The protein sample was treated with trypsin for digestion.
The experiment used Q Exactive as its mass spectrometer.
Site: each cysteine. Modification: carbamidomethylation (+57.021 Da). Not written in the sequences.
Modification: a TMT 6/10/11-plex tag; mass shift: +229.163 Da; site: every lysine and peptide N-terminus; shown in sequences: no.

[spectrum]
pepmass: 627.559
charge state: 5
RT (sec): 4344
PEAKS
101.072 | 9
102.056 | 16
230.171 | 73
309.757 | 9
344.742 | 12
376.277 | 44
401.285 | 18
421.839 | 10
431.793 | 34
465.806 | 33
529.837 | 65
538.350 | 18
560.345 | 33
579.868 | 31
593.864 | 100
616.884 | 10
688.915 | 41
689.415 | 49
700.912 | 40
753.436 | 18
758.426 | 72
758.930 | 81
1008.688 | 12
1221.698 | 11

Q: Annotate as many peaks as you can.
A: 101.072 [immonium Q], 102.056 [immonium E], 230.171 [whole tag], 344.742 [b2++], 376.277 [y1+], 401.285 [b3++], 431.793 [y3++], 465.806 [b4++], 529.837 [b5++], 560.345 [y5++], 593.864 [b6++], 616.884 [y6++], 688.915 [y8++], 689.415 [y8++ iso1], 700.912 [b8++], 753.436 [y9++], 758.426 [b9++], 758.930 [b9++ iso1]

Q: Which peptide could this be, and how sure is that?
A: TKLEQQVDDLEGSLEQEKK
P(correct): 0.99
Other contenders: none

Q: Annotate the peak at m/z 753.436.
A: It is y9++ at m/z 753.436: the last 9 residues (EGSLEQEKK), charge 2+.